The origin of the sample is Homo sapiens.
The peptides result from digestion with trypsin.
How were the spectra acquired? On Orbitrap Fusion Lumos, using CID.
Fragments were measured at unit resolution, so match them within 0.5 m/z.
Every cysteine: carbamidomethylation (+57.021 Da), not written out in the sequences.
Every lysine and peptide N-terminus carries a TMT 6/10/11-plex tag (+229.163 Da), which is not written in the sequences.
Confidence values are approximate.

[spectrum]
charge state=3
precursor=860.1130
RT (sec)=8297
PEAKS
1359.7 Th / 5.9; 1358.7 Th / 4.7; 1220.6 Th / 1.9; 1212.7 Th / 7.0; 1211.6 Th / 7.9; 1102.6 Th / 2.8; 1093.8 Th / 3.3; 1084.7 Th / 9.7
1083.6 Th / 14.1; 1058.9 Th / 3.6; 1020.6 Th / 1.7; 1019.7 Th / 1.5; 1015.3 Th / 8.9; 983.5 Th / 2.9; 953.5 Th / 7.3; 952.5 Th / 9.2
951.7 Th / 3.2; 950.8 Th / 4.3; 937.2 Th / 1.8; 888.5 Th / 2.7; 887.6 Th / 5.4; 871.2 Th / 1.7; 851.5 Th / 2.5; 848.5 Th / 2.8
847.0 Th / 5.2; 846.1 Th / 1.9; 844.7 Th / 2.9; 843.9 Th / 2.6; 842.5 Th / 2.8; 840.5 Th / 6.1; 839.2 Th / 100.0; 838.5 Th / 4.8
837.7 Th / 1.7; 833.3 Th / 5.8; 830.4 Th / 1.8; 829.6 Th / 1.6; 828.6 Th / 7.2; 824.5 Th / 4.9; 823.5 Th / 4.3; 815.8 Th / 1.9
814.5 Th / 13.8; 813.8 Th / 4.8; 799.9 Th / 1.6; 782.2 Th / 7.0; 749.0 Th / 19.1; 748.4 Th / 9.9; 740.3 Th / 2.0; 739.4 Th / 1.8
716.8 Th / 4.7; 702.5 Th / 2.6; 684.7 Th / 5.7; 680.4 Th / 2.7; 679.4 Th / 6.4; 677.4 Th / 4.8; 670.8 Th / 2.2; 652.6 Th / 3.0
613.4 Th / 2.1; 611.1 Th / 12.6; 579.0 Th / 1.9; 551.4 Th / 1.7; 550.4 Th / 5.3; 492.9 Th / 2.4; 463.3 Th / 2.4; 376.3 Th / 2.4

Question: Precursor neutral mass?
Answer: 2577.317 Da; that is (m/z − 1.00728) times 3.

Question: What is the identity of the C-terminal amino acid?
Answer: Lysine, symbol K.

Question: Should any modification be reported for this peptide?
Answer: Yes. To be listed: oxidation on M1.

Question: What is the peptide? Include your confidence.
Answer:
* M[Oxidation]QTAPLPVHFQMLCESSK | 99%

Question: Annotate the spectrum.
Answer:
- y5+, 839.2
- b8+ or y7+, 1083.6
- b9++, 611.1
- y10++ or b11++, 748.4
- y6+, 952.5
- b15++, 1015.3
- y8+, 1211.6
- y8+ 13C, 1212.7
- y4+, 679.4
- b6+, 887.6
- y3+, 550.4
- b12++, 813.8
- b4+, 677.4
- y9+, 1358.7
- y4+ 13C, 680.4
- b6+ 13C, 888.5
- y2+, 463.3
- y1+, 376.3
- b9+, 1220.6
- y3+ 13C, 551.4